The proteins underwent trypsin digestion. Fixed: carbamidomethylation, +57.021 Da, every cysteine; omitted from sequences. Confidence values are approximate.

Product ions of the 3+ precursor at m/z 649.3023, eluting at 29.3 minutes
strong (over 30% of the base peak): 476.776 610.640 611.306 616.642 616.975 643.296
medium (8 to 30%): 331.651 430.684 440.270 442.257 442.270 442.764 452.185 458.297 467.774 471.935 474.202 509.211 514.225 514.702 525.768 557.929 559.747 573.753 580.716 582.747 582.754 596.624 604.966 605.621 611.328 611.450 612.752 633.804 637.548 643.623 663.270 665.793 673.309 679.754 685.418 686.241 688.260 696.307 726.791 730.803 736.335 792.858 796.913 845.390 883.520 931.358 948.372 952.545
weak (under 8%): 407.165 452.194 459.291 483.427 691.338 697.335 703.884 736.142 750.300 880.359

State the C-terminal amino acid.
Lysine (K).

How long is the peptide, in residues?
17 residues long.

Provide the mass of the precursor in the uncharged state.
It comes to 1944.885 Da, via (m/z − 1.00728) × 3.

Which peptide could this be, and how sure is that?
QEGHLDSES[+79.9663]PTNIPLTK (strong)

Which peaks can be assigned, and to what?
331.65 is b6-H2O^2+, 442.27 is y8^2+, 452.19 is b4, 458.30 is y4, 476.78 is y9-H3PO4^2+, 525.77 is y9^2+, 580.72 is b10^2+, 616.64 is prec-H3PO4^3+, 616.98 is prec-H3PO4^3+ iso1, 633.80 is y11^2+, 643.30 is prec-H2O^3+, 643.62 is prec-NH3^3+, 663.27 is b6-NH3, 679.75 is b12-NH3^2+, 685.42 is y6, 688.26 is b12^2+, 750.30 is b7-NH3, 883.52 is y8, 952.55 is y9-H3PO4

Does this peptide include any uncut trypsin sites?
None present.